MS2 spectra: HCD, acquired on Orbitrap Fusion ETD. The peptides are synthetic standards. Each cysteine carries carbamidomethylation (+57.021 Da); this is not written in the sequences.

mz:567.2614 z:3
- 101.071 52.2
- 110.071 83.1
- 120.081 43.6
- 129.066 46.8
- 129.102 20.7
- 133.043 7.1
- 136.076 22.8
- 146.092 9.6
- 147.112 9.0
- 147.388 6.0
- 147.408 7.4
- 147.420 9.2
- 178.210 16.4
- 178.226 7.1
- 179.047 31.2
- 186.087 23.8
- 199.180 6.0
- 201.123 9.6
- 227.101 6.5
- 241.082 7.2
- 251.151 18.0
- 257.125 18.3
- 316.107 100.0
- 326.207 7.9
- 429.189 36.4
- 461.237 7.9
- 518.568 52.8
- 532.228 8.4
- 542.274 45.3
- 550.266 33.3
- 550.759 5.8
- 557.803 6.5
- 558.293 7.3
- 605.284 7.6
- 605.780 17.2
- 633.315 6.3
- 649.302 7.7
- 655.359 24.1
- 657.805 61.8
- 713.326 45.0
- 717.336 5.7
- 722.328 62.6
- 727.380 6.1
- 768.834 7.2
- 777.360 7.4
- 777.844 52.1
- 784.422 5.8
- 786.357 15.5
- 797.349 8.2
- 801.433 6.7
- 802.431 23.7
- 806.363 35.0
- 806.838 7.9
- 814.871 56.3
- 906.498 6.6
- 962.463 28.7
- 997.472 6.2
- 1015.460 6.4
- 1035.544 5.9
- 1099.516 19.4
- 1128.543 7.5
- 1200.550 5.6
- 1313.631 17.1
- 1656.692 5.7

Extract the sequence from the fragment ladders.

The 3+ precursor at m/z 567.2614 corresponds to a neutral mass of 1698.762 Da.

Take water plus a proton (19.018) as the start and read the y series from the C-terminus:
y1 179.047: +160.029 = C(+57.02)
y2 316.107: +137.060 = H
y3 429.189: +113.082 = L/I
y4 542.274: +113.085 = L/I
y5 655.359: +113.085 = L/I
y6 802.431: +147.072 = F
y7 962.463: +160.032 = C(+57.02)
y8 1099.516: +137.053 = H
From the last y ion to the whole peptide (MH+): 600.25 = a gap of unknown composition

b series (read from the N-terminus; start 1.007, a proton):
b ion 129.066: +128.059 = tentatively Q, or A + G, order unknown
b ion 257.125: +128.059 = Q

Given the precursor mass, the b ion at 257.125 and the y ion at 1099.516 break bonds that are 344.14 apart: a gap of unknown composition

The steps fix <128.059>Q<344.14>HCFLLLHC, where a mass stands for residues that they leave open. L is written for L/I.

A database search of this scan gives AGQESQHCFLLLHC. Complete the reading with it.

Gap 128.059 -> AG (128.059)
Gap 344.14 -> ESQ (344.133)
Peptide mass: 1698.761 Da (calculated).

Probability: 0.99
Fragment assignments:
101.071: a2
110.071: imm H
120.081: imm F
129.066: b2
133.043: imm C(cam)
179.047: y1
186.087: internal-GQ
251.151: internal-LH
257.125: b3
316.107: y2
429.189: y3
542.274: y4
550.266: y8++
550.759: y8++ 13C
605.780: y9-NH3++
649.302: y10-NH3++
655.359: y5
657.805: y10++
713.326: y11-H2O++
722.328: y11++
777.360: y12-H2O++
777.844: y12-NH3++
786.357: y12++
802.431: y6
806.363: y13-NH3++
814.871: y13++
962.463: y7
1099.516: y8